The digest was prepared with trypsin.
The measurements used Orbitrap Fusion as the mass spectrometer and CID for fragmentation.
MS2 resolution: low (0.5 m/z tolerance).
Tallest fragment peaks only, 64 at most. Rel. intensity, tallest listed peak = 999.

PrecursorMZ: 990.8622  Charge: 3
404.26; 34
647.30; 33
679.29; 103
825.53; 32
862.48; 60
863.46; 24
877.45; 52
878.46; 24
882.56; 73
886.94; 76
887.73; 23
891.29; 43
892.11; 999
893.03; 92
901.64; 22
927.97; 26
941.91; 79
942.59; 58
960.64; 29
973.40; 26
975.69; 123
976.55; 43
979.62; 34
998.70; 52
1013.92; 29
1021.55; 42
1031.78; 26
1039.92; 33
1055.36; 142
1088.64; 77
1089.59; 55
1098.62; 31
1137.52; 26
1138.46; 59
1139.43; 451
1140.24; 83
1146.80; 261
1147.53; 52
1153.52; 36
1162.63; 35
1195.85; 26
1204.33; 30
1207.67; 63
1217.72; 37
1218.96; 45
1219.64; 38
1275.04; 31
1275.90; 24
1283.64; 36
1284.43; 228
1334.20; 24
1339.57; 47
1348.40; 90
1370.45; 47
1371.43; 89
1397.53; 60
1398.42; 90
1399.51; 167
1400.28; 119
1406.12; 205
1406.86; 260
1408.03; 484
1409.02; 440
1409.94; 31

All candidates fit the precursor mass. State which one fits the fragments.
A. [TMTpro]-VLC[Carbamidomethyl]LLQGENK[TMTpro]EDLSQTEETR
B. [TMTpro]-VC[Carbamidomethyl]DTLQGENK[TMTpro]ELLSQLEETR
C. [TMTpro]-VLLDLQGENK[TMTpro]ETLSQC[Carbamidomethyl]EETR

Option B: [TMTpro]-VC[Carbamidomethyl]DTLQGENK[TMTpro]ELLSQLEETR. b and y ions with a match: 14 for A, 26 for B and 8 for C.

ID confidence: very strong, 99%
Fragment matches:
1146.80: y17^2+
1284.43: y19^2+
1055.36: b13^2+
975.69: y8 or y14^2+
679.29: b3
1348.40: b18^2+
1088.64: y9
882.56: y12^2+
1207.67: b8
862.48: y7
1089.59: y9 iso1
998.70: b12^2+
1021.55: b6
1217.72: y10
1162.63: b15^2+
404.26: b1
647.30: y5
825.53: y11^2+
1098.62: b14^2+
1204.33: y18^2+
863.46: y7 iso1